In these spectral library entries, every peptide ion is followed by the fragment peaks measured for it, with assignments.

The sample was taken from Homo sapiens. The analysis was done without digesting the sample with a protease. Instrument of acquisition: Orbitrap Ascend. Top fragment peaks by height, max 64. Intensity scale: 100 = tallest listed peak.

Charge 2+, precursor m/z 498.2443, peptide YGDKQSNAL
110.071 7 | 129.102 16 | 132.102 20 y1 |
136.076 100 Imm-Y | 143.082 11 | 165.055 13 |
171.077 12 | 182.082 30 | 184.074 7 |
203.139 20 y2 | 220.109 7 | 221.092 10 b2 |
237.135 14 | 263.143 7 | 269.113 17 |
283.129 7 | 336.120 6 b3 | 359.189 6 |
385.221 7 | 385.257 8 | 388.174 7 b7-H2O++ |
394.226 10 | 397.179 15 b7++ | 399.217 20 |
401.673 10 | 401.733 8 | 408.223 18 |
410.245 15 | 424.184 11 b8-NH3++ | 439.221 40 |
449.236 11 | 489.761 20 | 564.278 17 a5 |
592.274 7 b5 | 629.373 6 | 657.371 10 |
664.359 13 | 679.304 14 b6 | 681.378 10 |
684.297 8 | 690.357 26 | 691.361 94 |
701.328 7 | 714.390 18 | 734.396 19 |
758.310 9 | 758.376 10 y7-NH3 | 760.402 13 |
775.403 9 | 776.327 31 b7-NH3 | 792.410 17 |
793.348 46 b7 | 806.388 10 | 813.421 11 |
815.382 35 | 819.363 22 | 832.417 36 y8 |
836.390 17 a8 | 847.367 13 b8-NH3 | 863.450 16 |
864.387 81 b8 | 932.450 13 | 994.525 23 |
1019.565 7
Match confidence: 99%